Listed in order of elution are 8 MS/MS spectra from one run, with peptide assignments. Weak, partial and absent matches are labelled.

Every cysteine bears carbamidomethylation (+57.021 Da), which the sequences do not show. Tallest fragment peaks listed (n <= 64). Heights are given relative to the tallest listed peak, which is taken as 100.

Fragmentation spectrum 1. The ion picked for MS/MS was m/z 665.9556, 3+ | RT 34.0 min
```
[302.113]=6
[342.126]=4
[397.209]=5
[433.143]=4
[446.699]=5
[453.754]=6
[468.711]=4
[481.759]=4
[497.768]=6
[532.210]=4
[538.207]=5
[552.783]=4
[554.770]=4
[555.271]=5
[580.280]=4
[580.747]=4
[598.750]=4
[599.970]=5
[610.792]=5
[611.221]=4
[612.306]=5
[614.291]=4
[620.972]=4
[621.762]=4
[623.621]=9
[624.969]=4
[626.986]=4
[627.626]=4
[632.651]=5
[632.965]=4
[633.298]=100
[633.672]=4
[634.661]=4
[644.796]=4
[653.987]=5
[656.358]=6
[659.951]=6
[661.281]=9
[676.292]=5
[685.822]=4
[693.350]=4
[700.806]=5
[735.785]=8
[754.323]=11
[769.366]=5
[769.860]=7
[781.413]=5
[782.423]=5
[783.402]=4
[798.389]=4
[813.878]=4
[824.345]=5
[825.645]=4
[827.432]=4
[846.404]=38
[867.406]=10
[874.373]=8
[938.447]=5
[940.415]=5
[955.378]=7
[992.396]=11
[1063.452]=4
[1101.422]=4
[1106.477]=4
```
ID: S[Phospho]HPGPVVHISDNPMDEGK
ID confidence: 0.90
Matched intensity: 45%
Neutral mass: 1994.845 Da
Residues the ladder does not order: S1-H2, P3-G4, P5-V7, H8-I9, S10-N12, P13-K18
Ion assignments:
```
[302.113]=6 (?)
[342.126]=4 (?)
[397.209]=5 (b8-H3PO4++)
[433.143]=4 (?)
[446.699]=5 (?)
[453.754]=6 (b9-H3PO4++)
[468.711]=4 (?)
[481.759]=4 (?)
[497.768]=6 (?)
[532.210]=4 (?)
[538.207]=5 (?)
[552.783]=4 (?)
[554.770]=4 (b11-H3PO4++)
[555.271]=5 (b11-H3PO4++ iso1)
[580.280]=4 (?)
[580.747]=4 (?)
[598.750]=4 (?)
[599.970]=5 (?)
[610.792]=5 (?)
[611.221]=4 (?)
[612.306]=5 (?)
[614.291]=4 (?)
[620.972]=4 (?)
[621.762]=4 (y11++)
[623.621]=9 (?)
[624.969]=4 (?)
[626.986]=4 (?)
[627.626]=4 (?)
[632.651]=5 (?)
[632.965]=4 (?)
[633.298]=100 (prec-H3PO4+++)
[633.672]=4 (?)
[634.661]=4 (?)
[644.796]=4 (?)
[653.987]=5 (?)
[656.358]=6 (?)
[659.951]=6 (prec-H2O+++)
[661.281]=9 (?)
[676.292]=5 (y6+)
[685.822]=4 (?)
[693.350]=4 (?)
[700.806]=5 (b13-NH3++)
[735.785]=8 (?)
[754.323]=11 (b7+)
[769.366]=5 (y14++)
[769.860]=7 (?)
[781.413]=5 (?)
[782.423]=5 (?)
[783.402]=4 (?)
[798.389]=4 (?)
[813.878]=4 (?)
[824.345]=5 (?)
[825.645]=4 (?)
[827.432]=4 (?)
[846.404]=38 (y16++)
[867.406]=10 (?)
[874.373]=8 (?)
[938.447]=5 (?)
[940.415]=5 (?)
[955.378]=7 (?)
[992.396]=11 (y9+)
[1063.452]=4 (?)
[1101.422]=4 (?)
[1106.477]=4 (?)
```

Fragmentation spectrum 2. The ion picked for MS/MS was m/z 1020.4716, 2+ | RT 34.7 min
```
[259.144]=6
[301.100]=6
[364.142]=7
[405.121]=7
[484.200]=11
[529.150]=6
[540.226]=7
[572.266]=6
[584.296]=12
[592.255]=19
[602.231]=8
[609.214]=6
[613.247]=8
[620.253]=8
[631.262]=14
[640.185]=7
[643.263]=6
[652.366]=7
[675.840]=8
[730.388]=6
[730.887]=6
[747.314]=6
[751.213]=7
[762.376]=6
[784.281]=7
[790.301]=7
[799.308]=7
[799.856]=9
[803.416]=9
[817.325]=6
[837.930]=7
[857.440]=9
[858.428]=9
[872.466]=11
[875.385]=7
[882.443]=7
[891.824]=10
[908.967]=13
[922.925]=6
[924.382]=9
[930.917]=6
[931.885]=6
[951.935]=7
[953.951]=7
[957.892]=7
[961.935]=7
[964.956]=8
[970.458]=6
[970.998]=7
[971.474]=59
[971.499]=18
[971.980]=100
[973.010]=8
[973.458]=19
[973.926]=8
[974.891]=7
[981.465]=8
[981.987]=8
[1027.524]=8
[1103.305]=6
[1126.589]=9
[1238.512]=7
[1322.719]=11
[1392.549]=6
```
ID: GSPDGS[Phospho]HPVVVAPYNGGPPR
ID confidence: 0.55
Close rivals: GS[Phospho]PDGSHPVVVAPYNGGPPR [0.30]
The peaks do not settle the modification site.
Neutral mass: 2038.929 Da
Ion assignments for the leading candidate:
```
[259.144]=6 (?)
[301.100]=6 (?)
[364.142]=7 (?)
[405.121]=7 (?)
[484.200]=11 (?)
[529.150]=6 (?)
[540.226]=7 (?)
[572.266]=6 (?)
[584.296]=12 (?)
[592.255]=19 (b12++)
[602.231]=8 (?)
[609.214]=6 (?)
[613.247]=8 (?)
[620.253]=8 (?)
[631.262]=14 (?)
[640.185]=7 (?)
[643.263]=6 (?)
[652.366]=7 (?)
[675.840]=8 (?)
[730.388]=6 (y14++)
[730.887]=6 (y14++ iso1)
[747.314]=6 (?)
[751.213]=7 (?)
[762.376]=6 (?)
[784.281]=7 (?)
[790.301]=7 (?)
[799.308]=7 (?)
[799.856]=9 (?)
[803.416]=9 (?)
[817.325]=6 (?)
[837.930]=7 (?)
[857.440]=9 (?)
[858.428]=9 (?)
[872.466]=11 (?)
[875.385]=7 (?)
[882.443]=7 (?)
[891.824]=10 (?)
[908.967]=13 (?)
[922.925]=6 (?)
[924.382]=9 (?)
[930.917]=6 (?)
[931.885]=6 (?)
[951.935]=7 (?)
[953.951]=7 (?)
[957.892]=7 (?)
[961.935]=7 (?)
[964.956]=8 (?)
[970.458]=6 (?)
[970.998]=7 (?)
[971.474]=59 (prec-H3PO4++)
[971.499]=18 (?)
[971.980]=100 (prec-H3PO4++ iso1)
[973.010]=8 (?)
[973.458]=19 (?)
[973.926]=8 (?)
[974.891]=7 (?)
[981.465]=8 (?)
[981.987]=8 (?)
[1027.524]=8 (y10+)
[1103.305]=6 (?)
[1126.589]=9 (y11+)
[1238.512]=7 (?)
[1322.719]=11 (y13+)
[1392.549]=6 (?)
```

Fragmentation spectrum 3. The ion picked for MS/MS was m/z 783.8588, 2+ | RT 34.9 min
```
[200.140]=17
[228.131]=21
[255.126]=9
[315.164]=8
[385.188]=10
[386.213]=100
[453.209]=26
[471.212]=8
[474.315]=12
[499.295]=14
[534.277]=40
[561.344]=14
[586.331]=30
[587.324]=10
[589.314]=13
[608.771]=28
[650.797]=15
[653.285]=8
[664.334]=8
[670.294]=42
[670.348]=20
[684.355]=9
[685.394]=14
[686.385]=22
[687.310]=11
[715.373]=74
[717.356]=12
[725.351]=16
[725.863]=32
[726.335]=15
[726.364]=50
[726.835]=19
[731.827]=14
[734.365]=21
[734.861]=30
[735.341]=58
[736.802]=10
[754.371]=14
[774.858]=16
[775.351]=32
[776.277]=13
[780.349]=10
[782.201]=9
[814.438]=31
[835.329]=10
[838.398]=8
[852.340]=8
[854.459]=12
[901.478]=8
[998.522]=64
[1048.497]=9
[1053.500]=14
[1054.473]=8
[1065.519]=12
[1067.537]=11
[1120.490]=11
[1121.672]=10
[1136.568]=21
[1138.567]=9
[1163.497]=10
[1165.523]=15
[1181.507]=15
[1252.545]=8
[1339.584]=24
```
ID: NISSS[Phospho]PSVESLPGGR
ID confidence: 0.98
Matched intensity: 53%
Neutral mass: 1565.703 Da
Residues the ladder does not order: P12-R15
Ion assignments:
```
[200.140]=17 (a2+)
[228.131]=21 (b2+)
[255.126]=9 (?)
[315.164]=8 (b3+)
[385.188]=10 (?)
[386.213]=100 (y4+)
[453.209]=26 (?)
[471.212]=8 (b5-H3PO4+)
[474.315]=12 (?)
[499.295]=14 (y5+)
[534.277]=40 (y11-H3PO4++)
[561.344]=14 (?)
[586.331]=30 (y6+)
[587.324]=10 (?)
[589.314]=13 (?)
[608.771]=28 (?)
[650.797]=15 (?)
[653.285]=8 (?)
[664.334]=8 (?)
[670.294]=42 (y13++)
[670.348]=20 (?)
[684.355]=9 (?)
[685.394]=14 (?)
[686.385]=22 (?)
[687.310]=11 (?)
[715.373]=74 (y7+)
[717.356]=12 (?)
[725.351]=16 (?)
[725.863]=32 (?)
[726.335]=15 (?)
[726.364]=50 (?)
[726.835]=19 (y14++)
[731.827]=14 (?)
[734.365]=21 (?)
[734.861]=30 (prec-H3PO4++)
[735.341]=58 (?)
[736.802]=10 (?)
[754.371]=14 (b8-H3PO4+)
[774.858]=16 (prec-H2O++)
[775.351]=32 (prec-NH3++)
[776.277]=13 (?)
[780.349]=10 (?)
[782.201]=9 (?)
[814.438]=31 (y8+)
[835.329]=10 (b8-NH3+)
[838.398]=8 (?)
[852.340]=8 (b8+)
[854.459]=12 (?)
[901.478]=8 (y9+)
[998.522]=64 (y10+)
[1048.497]=9 (?)
[1053.500]=14 (?)
[1054.473]=8 (?)
[1065.519]=12 (?)
[1067.537]=11 (y11-H3PO4+)
[1120.490]=11 (?)
[1121.672]=10 (?)
[1136.568]=21 (?)
[1138.567]=9 (?)
[1163.497]=10 (b11-H2O+)
[1165.523]=15 (y11+)
[1181.507]=15 (b11+)
[1252.545]=8 (y12+)
[1339.584]=24 (y13+)
```

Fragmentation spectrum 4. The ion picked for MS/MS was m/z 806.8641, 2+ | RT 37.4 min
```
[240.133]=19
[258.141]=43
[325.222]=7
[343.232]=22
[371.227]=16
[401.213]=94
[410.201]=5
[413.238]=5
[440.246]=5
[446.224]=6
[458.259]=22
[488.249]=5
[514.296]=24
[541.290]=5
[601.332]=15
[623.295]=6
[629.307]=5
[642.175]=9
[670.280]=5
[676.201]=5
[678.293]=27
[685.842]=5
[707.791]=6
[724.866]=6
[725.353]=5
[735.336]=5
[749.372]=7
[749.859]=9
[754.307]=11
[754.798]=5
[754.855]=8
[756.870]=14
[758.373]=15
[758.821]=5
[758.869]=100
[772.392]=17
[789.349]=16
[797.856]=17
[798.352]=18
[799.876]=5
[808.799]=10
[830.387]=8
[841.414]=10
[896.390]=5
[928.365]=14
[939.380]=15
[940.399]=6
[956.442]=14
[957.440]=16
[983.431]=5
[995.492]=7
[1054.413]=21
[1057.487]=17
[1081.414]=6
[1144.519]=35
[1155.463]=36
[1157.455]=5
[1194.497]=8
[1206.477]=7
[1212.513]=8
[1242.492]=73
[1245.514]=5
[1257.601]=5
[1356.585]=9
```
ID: GSLISTDS[Phospho]GNSLPER
ID confidence: 0.99
Matched intensity: 64%
Neutral mass: 1611.714 Da
Residues the ladder does not order: G1-L3, G9-N10, P13-R15
Ion assignments:
```
[240.133]=19 (b3-H2O+)
[258.141]=43 (b3+)
[325.222]=7 (?)
[343.232]=22 (a4+)
[371.227]=16 (b4+)
[401.213]=94 (y3+)
[410.201]=5 (?)
[413.238]=5 (?)
[440.246]=5 (b5-H2O+)
[446.224]=6 (?)
[458.259]=22 (b5+)
[488.249]=5 (?)
[514.296]=24 (y4+)
[541.290]=5 (b6-H2O+)
[601.332]=15 (y5+)
[623.295]=6 (?)
[629.307]=5 (y12-H3PO4++)
[642.175]=9 (?)
[670.280]=5 (?)
[676.201]=5 (?)
[678.293]=27 (y12++)
[685.842]=5 (y13-H3PO4++)
[707.791]=6 (?)
[724.866]=6 (?)
[725.353]=5 (?)
[735.336]=5 (?)
[749.372]=7 (?)
[749.859]=9 (?)
[754.307]=11 (?)
[754.798]=5 (?)
[754.855]=8 (?)
[756.870]=14 (?)
[758.373]=15 (?)
[758.821]=5 (?)
[758.869]=100 (?)
[772.392]=17 (y7+)
[789.349]=16 (?)
[797.856]=17 (prec-H2O++)
[798.352]=18 (prec-NH3++)
[799.876]=5 (?)
[808.799]=10 (?)
[830.387]=8 (?)
[841.414]=10 (y8-H3PO4+)
[896.390]=5 (?)
[928.365]=14 (?)
[939.380]=15 (y8+)
[940.399]=6 (?)
[956.442]=14 (y9-H3PO4+)
[957.440]=16 (y9-H3PO4+ iso1)
[983.431]=5 (?)
[995.492]=7 (?)
[1054.413]=21 (y9+)
[1057.487]=17 (y10-H3PO4+)
[1081.414]=6 (b11-H2O+)
[1144.519]=35 (y11-H3PO4+)
[1155.463]=36 (y10+)
[1157.455]=5 (?)
[1194.497]=8 (b12-H2O+)
[1206.477]=7 (?)
[1212.513]=8 (b12+)
[1242.492]=73 (y11+)
[1245.514]=5 (?)
[1257.601]=5 (y12-H3PO4+)
[1356.585]=9 (?)
```

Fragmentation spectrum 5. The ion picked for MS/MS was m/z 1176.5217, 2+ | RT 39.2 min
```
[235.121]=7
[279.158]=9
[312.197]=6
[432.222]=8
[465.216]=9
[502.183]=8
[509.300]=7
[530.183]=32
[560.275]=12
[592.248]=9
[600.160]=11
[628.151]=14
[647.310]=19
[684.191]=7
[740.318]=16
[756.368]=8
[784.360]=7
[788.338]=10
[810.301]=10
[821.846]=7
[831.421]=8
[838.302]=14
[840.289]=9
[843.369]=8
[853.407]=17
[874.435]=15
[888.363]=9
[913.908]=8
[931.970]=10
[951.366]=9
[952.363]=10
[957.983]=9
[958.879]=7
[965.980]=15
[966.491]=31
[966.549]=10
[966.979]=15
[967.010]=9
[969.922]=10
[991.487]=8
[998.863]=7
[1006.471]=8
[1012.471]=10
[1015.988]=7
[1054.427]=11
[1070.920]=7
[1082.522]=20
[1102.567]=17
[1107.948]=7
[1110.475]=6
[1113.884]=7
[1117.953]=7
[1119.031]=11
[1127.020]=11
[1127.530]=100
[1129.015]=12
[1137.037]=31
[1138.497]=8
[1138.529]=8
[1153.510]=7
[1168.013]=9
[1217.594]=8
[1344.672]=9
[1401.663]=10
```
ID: YCS[Phospho]HPLLGQNVENISQQER
ID confidence: 0.99
Matched intensity: 46%
Neutral mass: 2351.029 Da
Residues the ladder does not order: Y1-H4, P5-L6, Q9-N10, V11-E12, N13-I14, Q17-R19
Ion assignments:
```
[235.121]=7 (?)
[279.158]=9 (?)
[312.197]=6 (?)
[432.222]=8 (y3+)
[465.216]=9 (?)
[502.183]=8 (?)
[509.300]=7 (?)
[530.183]=32 (b4-H3PO4+)
[560.275]=12 (y4+)
[592.248]=9 (?)
[600.160]=11 (a4+)
[628.151]=14 (b4+)
[647.310]=19 (y5+)
[684.191]=7 (?)
[740.318]=16 (b6-H3PO4+)
[756.368]=8 (?)
[784.360]=7 (?)
[788.338]=10 (?)
[810.301]=10 (a6+)
[821.846]=7 (?)
[831.421]=8 (?)
[838.302]=14 (b6+)
[840.289]=9 (?)
[843.369]=8 (?)
[853.407]=17 (b7-H3PO4+)
[874.435]=15 (y7+)
[888.363]=9 (b15-NH3++)
[913.908]=8 (?)
[931.970]=10 (?)
[951.366]=9 (b7+)
[952.363]=10 (b7+ iso1)
[957.983]=9 (?)
[958.879]=7 (?)
[965.980]=15 (y17-H3PO4++)
[966.491]=31 (?)
[966.549]=10 (?)
[966.979]=15 (?)
[967.010]=9 (?)
[969.922]=10 (?)
[991.487]=8 (?)
[998.863]=7 (?)
[1006.471]=8 (y17-NH3++)
[1012.471]=10 (?)
[1015.988]=7 (?)
[1054.427]=11 (?)
[1070.920]=7 (?)
[1082.522]=20 (?)
[1102.567]=17 (y9+)
[1107.948]=7 (?)
[1110.475]=6 (?)
[1113.884]=7 (?)
[1117.953]=7 (?)
[1119.031]=11 (?)
[1127.020]=11 (?)
[1127.530]=100 (prec-H3PO4++)
[1129.015]=12 (?)
[1137.037]=31 (?)
[1138.497]=8 (?)
[1138.529]=8 (?)
[1153.510]=7 (?)
[1168.013]=9 (prec-NH3++)
[1217.594]=8 (?)
[1344.672]=9 (y11+)
[1401.663]=10 (y12+)
```

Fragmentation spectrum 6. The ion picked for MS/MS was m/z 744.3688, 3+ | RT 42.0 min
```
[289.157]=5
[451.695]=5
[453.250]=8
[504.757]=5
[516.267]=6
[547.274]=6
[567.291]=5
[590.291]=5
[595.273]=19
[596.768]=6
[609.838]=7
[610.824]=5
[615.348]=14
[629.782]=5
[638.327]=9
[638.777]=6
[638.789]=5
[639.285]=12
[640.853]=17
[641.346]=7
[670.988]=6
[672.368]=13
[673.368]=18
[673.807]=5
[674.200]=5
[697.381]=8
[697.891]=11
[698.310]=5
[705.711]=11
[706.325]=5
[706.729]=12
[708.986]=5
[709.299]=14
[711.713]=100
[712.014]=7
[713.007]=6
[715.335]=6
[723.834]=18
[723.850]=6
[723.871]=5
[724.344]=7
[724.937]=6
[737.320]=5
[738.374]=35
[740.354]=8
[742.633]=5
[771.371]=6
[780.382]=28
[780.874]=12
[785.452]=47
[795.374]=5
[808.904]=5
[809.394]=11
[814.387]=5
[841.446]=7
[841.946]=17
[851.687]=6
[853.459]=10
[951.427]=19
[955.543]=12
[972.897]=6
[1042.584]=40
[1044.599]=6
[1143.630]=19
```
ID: RQVS[Phospho]ASELHTSGILGPETLR
ID confidence: 0.70
Close rivals: RQVSAS[Phospho]ELHTSGILGPETLR [0.30]
The peaks do not settle the modification site.
Neutral mass: 2230.085 Da
Ion assignments for the leading candidate:
```
[289.157]=5 (?)
[451.695]=5 (?)
[453.250]=8 (b4-H3PO4+)
[504.757]=5 (?)
[516.267]=6 (?)
[547.274]=6 (?)
[567.291]=5 (?)
[590.291]=5 (?)
[595.273]=19 (b10++)
[596.768]=6 (?)
[609.838]=7 (?)
[610.824]=5 (?)
[615.348]=14 (y5+)
[629.782]=5 (b11-H2O++)
[638.327]=9 (?)
[638.777]=6 (?)
[638.789]=5 (b11++)
[639.285]=12 (?)
[640.853]=17 (y12++)
[641.346]=7 (?)
[670.988]=6 (?)
[672.368]=13 (y6+)
[673.368]=18 (?)
[673.807]=5 (?)
[674.200]=5 (?)
[697.381]=8 (y13++)
[697.891]=11 (?)
[698.310]=5 (?)
[705.711]=11 (?)
[706.325]=5 (?)
[706.729]=12 (?)
[708.986]=5 (?)
[709.299]=14 (b6+)
[711.713]=100 (prec-H3PO4+++)
[712.014]=7 (?)
[713.007]=6 (?)
[715.335]=6 (b13-NH3++)
[723.834]=18 (b13++)
[723.850]=6 (?)
[723.871]=5 (?)
[724.344]=7 (?)
[724.937]=6 (?)
[737.320]=5 (?)
[738.374]=35 (prec-H2O+++)
[740.354]=8 (b7-H3PO4+)
[742.633]=5 (?)
[771.371]=6 (b14-H2O++)
[780.382]=28 (b14++)
[780.874]=12 (?)
[785.452]=47 (y7+)
[795.374]=5 (?)
[808.904]=5 (b15++)
[809.394]=11 (?)
[814.387]=5 (?)
[841.446]=7 (?)
[841.946]=17 (?)
[851.687]=6 (?)
[853.459]=10 (b8-H3PO4+)
[951.427]=19 (b8+)
[955.543]=12 (y9+)
[972.897]=6 (?)
[1042.584]=40 (y10+)
[1044.599]=6 (?)
[1143.630]=19 (y11+)
```

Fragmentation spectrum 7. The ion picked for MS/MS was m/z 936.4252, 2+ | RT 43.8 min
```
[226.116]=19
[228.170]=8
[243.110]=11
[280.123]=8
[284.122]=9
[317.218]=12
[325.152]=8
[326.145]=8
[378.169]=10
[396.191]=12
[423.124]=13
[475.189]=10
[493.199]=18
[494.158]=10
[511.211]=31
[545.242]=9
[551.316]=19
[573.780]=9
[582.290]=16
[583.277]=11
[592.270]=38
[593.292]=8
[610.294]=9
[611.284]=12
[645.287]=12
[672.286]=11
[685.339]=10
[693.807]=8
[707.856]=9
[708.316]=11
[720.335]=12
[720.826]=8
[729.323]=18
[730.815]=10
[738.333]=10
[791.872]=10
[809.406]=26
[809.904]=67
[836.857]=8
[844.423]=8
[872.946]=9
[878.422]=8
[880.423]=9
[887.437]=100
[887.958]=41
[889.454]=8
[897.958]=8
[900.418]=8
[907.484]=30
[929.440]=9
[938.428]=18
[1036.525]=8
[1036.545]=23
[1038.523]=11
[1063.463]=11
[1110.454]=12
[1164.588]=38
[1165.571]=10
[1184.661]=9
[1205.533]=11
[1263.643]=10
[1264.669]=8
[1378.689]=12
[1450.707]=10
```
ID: S[Phospho]SPAADVQEENLYAAVK
ID confidence: 0.60
Close rivals: SS[Phospho]PAADVQEENLYAAVK [0.35]
The peaks do not settle the modification site.
Neutral mass: 1870.836 Da
Ion assignments for the leading candidate:
```
[226.116]=19 (?)
[228.170]=8 (y2-H2O+)
[243.110]=11 (?)
[280.123]=8 (?)
[284.122]=9 (?)
[317.218]=12 (y3+)
[325.152]=8 (b4-H3PO4+)
[326.145]=8 (?)
[378.169]=10 (?)
[396.191]=12 (b5-H3PO4+)
[423.124]=13 (b4+)
[475.189]=10 (?)
[493.199]=18 (?)
[494.158]=10 (b5+)
[511.211]=31 (b6-H3PO4+)
[545.242]=9 (?)
[551.316]=19 (y5+)
[573.780]=9 (?)
[582.290]=16 (?)
[583.277]=11 (?)
[592.270]=38 (?)
[593.292]=8 (?)
[610.294]=9 (?)
[611.284]=12 (?)
[645.287]=12 (?)
[672.286]=11 (?)
[685.339]=10 (?)
[693.807]=8 (?)
[707.856]=9 (?)
[708.316]=11 (?)
[720.335]=12 (?)
[720.826]=8 (?)
[729.323]=18 (?)
[730.815]=10 (?)
[738.333]=10 (b8-H3PO4+)
[791.872]=10 (?)
[809.406]=26 (y15++)
[809.904]=67 (?)
[836.857]=8 (?)
[844.423]=8 (y16-NH3++)
[872.946]=9 (?)
[878.422]=8 (?)
[880.423]=9 (?)
[887.437]=100 (prec-H3PO4++)
[887.958]=41 (?)
[889.454]=8 (?)
[897.958]=8 (?)
[900.418]=8 (?)
[907.484]=30 (y8+)
[929.440]=9 (?)
[938.428]=18 (?)
[1036.525]=8 (y9+)
[1036.545]=23 (?)
[1038.523]=11 (?)
[1063.463]=11 (?)
[1110.454]=12 (b11-H3PO4+)
[1164.588]=38 (y10+)
[1165.571]=10 (?)
[1184.661]=9 (?)
[1205.533]=11 (?)
[1263.643]=10 (y11+)
[1264.669]=8 (?)
[1378.689]=12 (y12+)
[1450.707]=10 (?)
```

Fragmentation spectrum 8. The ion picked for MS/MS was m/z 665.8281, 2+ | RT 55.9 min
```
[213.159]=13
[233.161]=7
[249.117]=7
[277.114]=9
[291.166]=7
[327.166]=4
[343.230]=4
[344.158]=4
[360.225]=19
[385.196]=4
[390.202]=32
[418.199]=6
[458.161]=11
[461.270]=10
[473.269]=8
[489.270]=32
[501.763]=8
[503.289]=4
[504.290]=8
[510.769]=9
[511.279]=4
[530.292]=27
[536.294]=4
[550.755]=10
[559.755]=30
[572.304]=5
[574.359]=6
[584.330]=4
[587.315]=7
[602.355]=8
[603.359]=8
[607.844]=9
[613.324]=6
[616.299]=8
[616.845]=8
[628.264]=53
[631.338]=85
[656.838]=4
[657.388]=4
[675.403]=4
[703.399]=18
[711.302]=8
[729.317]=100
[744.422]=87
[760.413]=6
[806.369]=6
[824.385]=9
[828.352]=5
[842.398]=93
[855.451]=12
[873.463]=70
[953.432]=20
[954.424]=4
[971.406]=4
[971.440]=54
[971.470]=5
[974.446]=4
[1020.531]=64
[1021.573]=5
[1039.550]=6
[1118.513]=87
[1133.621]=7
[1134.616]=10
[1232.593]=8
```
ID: VLFELTGLS[Phospho]GSK
ID confidence: 0.90
Close rivals: VLFELTGLSGS[Phospho]K [0.05]
The peaks do not settle the modification site.
Matched intensity: 86%
Neutral mass: 1329.642 Da
Residues the ladder does not order: G10-K12
Ion assignments for the leading candidate:
```
[213.159]=13 (b2+)
[233.161]=7 (?)
[249.117]=7 (?)
[277.114]=9 (?)
[291.166]=7 (y3+)
[327.166]=4 (?)
[343.230]=4 (?)
[344.158]=4 (?)
[360.225]=19 (b3+)
[385.196]=4 (?)
[390.202]=32 (internal LFE)
[418.199]=6 (?)
[458.161]=11 (y4+)
[461.270]=10 (a4+)
[473.269]=8 (y5-H3PO4+)
[489.270]=32 (b4+)
[501.763]=8 (?)
[503.289]=4 (?)
[504.290]=8 (?)
[510.769]=9 (y10-H3PO4++)
[511.279]=4 (?)
[530.292]=27 (y6-H3PO4+)
[536.294]=4 (?)
[550.755]=10 (y10-H2O++)
[559.755]=30 (y10++)
[572.304]=5 (?)
[574.359]=6 (a5+)
[584.330]=4 (?)
[587.315]=7 (?)
[602.355]=8 (b5+)
[603.359]=8 (?)
[607.844]=9 (?)
[613.324]=6 (?)
[616.299]=8 (y11++)
[616.845]=8 (prec-H3PO4++)
[628.264]=53 (y6+)
[631.338]=85 (y7-H3PO4+)
[656.838]=4 (prec-H2O++)
[657.388]=4 (?)
[675.403]=4 (a6+)
[703.399]=18 (b6+)
[711.302]=8 (y7-H2O+)
[729.317]=100 (y7+)
[744.422]=87 (y8-H3PO4+)
[760.413]=6 (b7+)
[806.369]=6 (?)
[824.385]=9 (y8-H2O+)
[828.352]=5 (?)
[842.398]=93 (y8+)
[855.451]=12 (?)
[873.463]=70 (y9-H3PO4+)
[953.432]=20 (y9-H2O+)
[954.424]=4 (y9-NH3+)
[971.406]=4 (?)
[971.440]=54 (y9+)
[971.470]=5 (?)
[974.446]=4 (?)
[1020.531]=64 (y10-H3PO4+)
[1021.573]=5 (?)
[1039.550]=6 (?)
[1118.513]=87 (y10+)
[1133.621]=7 (y11-H3PO4+)
[1134.616]=10 (y11-H3PO4+ iso1)
[1232.593]=8 (?)
```

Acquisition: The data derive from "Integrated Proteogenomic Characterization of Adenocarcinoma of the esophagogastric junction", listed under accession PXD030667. The biological material was derived from Homo sapiens. Proteolysis: trypsin. Note that the instrument was autoflex.